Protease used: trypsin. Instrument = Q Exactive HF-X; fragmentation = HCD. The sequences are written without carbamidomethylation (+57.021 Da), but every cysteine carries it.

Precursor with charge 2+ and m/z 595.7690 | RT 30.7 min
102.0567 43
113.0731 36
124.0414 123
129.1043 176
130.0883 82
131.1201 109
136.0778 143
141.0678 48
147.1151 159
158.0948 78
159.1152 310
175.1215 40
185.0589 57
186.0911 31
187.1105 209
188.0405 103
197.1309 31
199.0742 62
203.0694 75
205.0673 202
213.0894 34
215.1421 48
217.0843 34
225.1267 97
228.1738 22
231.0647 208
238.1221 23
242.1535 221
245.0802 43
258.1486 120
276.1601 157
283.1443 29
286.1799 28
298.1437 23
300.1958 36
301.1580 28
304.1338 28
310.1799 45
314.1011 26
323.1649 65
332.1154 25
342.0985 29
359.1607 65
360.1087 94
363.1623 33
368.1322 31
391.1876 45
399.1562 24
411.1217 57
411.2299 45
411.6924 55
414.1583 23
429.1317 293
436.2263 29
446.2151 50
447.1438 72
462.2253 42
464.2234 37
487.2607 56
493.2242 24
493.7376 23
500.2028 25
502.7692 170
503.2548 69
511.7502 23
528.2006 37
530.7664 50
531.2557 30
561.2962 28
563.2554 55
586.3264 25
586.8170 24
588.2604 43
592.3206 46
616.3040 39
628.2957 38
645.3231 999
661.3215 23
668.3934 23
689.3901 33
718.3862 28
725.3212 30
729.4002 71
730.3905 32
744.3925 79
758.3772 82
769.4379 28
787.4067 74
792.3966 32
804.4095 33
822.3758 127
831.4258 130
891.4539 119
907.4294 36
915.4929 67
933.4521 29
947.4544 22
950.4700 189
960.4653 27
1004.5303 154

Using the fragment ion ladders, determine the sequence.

Precursor at m/z 595.7690 and 2+, hence neutral mass 1189.523 Da.

Stepping through the y ions from the C-terminus, beginning from water plus a proton (19.018):
y1 175.1215: +156.1037 = R
y? 645.3231: +470.2016 = unidentified residues
y? 744.3925: +99.0694 = V
y? 831.4258: +87.0333 = S
y? 960.4653: +129.0395 = E
From the final y ion to the full peptide (MH+): 230.07 = a gap consistent with D + D

b ions, from the N-terminus, starting at a proton (1.007):
b2 231.0647: +230.0574 = a gap consistent with D + D
b3 360.1087: +129.0440 = E
b4 447.1438: +87.0351 = S

That gives (230.0574 Da)ESV(470.2016 Da)R; these steps do not settle the rest.

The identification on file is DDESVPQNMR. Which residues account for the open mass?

The gap of 230.0574 is DD, calculated 230.054.
The gap of 470.2016 is PQNM, calculated 470.195.
Calculated mass 1189.503 Da; observed 1189.523 Da.

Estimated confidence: 99%
Fragment ions: 102.0567 (imm(E)) | 158.0948 (y1-NH3) | 175.1215 (y1) | 203.0694 (a2) | 231.0647 (b2) | 323.1649 (y5++) | 332.1154 (a3) | 342.0985 (b3-H2O) | 360.1087 (b3) | 429.1317 (b4-H2O) | 447.1438 (b4) | 528.2006 (b5-H2O) | 628.2957 (y5-NH3) | 645.3231 (y5) | 744.3925 (y6) | 831.4258 (y7) | 960.4653 (y8)